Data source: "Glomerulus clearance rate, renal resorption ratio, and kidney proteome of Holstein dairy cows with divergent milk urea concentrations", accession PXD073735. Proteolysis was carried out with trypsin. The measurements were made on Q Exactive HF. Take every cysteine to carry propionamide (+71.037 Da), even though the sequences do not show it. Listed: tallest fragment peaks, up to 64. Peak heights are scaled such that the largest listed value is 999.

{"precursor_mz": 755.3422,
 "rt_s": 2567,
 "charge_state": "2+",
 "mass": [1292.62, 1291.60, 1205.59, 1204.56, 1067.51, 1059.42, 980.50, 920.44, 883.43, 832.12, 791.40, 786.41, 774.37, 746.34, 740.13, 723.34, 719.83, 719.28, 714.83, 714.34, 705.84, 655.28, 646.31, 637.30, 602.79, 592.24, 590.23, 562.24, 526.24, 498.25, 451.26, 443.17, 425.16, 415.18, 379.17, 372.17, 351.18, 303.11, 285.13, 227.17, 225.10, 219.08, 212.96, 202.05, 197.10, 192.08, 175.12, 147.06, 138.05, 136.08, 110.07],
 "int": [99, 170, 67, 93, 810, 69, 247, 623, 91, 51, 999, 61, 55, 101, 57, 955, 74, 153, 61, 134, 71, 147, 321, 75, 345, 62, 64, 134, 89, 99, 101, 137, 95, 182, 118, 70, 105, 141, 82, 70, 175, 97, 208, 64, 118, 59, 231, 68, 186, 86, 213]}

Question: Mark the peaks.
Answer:
110.07,immonium H
136.08,immonium Y
175.12,y1+
197.10,internal SH-CO
219.08,b2+
225.10,internal SH
285.13,internal HF
379.17,b4-CH4SO+
415.18,a4+
425.16,b4-H2O+
443.17,b4+
451.26,y3+
526.24,b5-CH4SO+
562.24,a5+
590.23,b5+
602.79,y9++
637.30,y10-H2O++
646.31,y10++
655.28,b6-CH4SO+
719.28,b6+
719.83,y11++
723.34,parent-CH4SO++
746.34,parent-H2O++
774.37,y6-NH3+
791.40,y6+
920.44,y7+
1059.42,b9+
1067.51,y8+
1204.56,y9+
1291.60,y10+

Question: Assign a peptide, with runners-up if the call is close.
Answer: {"AM[Oxidation]SHFEPNEYIR": "almost certain, 99%"}

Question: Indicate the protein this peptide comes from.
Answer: Aconitate hydratase, mitochondrial (ACO2, P20004), residues 33 to 44.

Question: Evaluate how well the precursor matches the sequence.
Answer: Using the theoretical m/z of 755.3432, one obtains an error of -1.3 ppm.

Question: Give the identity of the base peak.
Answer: The signal at m/z 791.40 is annotated y6+: the last 6 residues (PNEYIR), charge 1+.

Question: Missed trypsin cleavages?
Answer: It has none.